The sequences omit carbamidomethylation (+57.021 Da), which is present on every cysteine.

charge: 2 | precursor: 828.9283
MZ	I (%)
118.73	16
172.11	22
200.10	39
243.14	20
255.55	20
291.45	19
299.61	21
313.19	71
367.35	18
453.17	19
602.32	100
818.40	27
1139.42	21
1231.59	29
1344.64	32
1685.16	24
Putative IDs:
1) QALIQDAVTDPATGEK [90%]
Formula: C70H117N19O27
Calculated monoisotopic mass: 1655.8366 Da
Precursor error: +3.3 ppm
Protein: V-type proton ATPase subunit a (LOC112277881, A0A2K1ICJ6)
Position in protein: 212-227
Protein's organism: Physcomitrium patens
Measured neutral mass: 1655.842 Da
Peaks accounted for: 172.11 is a2, 200.10 is b2, 313.19 is b3, 602.32 is y6, 818.40 is y8, 1231.59 is y12, 1344.64 is y13

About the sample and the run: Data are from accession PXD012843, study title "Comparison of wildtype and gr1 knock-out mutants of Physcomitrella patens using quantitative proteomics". This one is from Physcomitrium patens. Recorded for this sample: material: protonema; treatment: low light; mixed genotypes: wild type background (plastid roGFP2 sensor line) and gr1 knockout. The digestion used trypsin. Fragmentation: HCD; instrument: Q Exactive.